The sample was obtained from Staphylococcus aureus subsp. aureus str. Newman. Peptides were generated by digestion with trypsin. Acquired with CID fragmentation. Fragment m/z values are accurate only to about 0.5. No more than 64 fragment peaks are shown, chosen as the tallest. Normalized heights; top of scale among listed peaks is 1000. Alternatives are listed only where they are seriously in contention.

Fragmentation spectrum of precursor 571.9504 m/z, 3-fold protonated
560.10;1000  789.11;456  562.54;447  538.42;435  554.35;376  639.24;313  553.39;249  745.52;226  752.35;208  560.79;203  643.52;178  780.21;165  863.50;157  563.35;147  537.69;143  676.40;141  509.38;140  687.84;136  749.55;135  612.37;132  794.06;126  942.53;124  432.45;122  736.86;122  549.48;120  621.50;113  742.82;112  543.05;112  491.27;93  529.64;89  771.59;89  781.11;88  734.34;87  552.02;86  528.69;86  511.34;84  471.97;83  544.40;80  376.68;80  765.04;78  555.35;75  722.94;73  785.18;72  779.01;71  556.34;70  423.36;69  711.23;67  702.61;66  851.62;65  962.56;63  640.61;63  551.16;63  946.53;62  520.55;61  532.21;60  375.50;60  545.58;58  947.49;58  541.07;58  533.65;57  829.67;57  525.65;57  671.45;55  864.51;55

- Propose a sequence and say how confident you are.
  #1 HSDIADLVNHTNGQGK[Label:13C(6)15N(2)] | 0.99

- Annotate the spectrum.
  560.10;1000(?)  789.11;456(y15++)  562.54;447(?)  538.42;435(y10++)  554.35;376(?)  639.24;313(b6)  553.39;249(?)  745.52;226(y14++)  752.35;208(b7)  560.79;203(?)  643.52;178(?)  780.21;165(?)  863.50;157(y8)  563.35;147(?)  537.69;143(?)  676.40;141(?)  509.38;140(?)  687.84;136(b13++ or y13++)  749.55;135(y7)  612.37;132(y6)  794.06;126(?)  942.53;124(?)  432.45;122(y8++)  736.86;122(?)  549.48;120(?)  621.50;113(?)  742.82;112(?)  543.05;112(?)  491.27;93(?)  529.64;89(?)  771.59;89(b15-H2O++)  781.11;88(?)  734.34;87(b7-H2O)  552.02;86(b10++)  528.69;86(?)  511.34;84(y5)  471.97;83(?)  544.40;80(?)  376.68;80(?)  765.04;78(?)  555.35;75(?)  722.94;73(?)  785.18;72(?)  779.01;71(?)  556.34;70(?)  423.36;69(?)  711.23;67(?)  702.61;66(?)  851.62;65(b8)  962.56;63(y9)  640.61;63(?)  551.16;63(?)  946.53;62(?)  520.55;61(?)  532.21;60(?)  375.50;60(?)  545.58;58(?)  947.49;58(?)  541.07;58(?)  533.65;57(?)  829.67;57(?)  525.65;57(?)  671.45;55(?)  864.51;55(y8 M+1)

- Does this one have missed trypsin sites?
  No site was missed.

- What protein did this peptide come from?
  Probable cytosol aminopeptidase (ampA, A0A0H3K700), residues 422 to 437.

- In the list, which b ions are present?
  b6, b7, b8 and b10.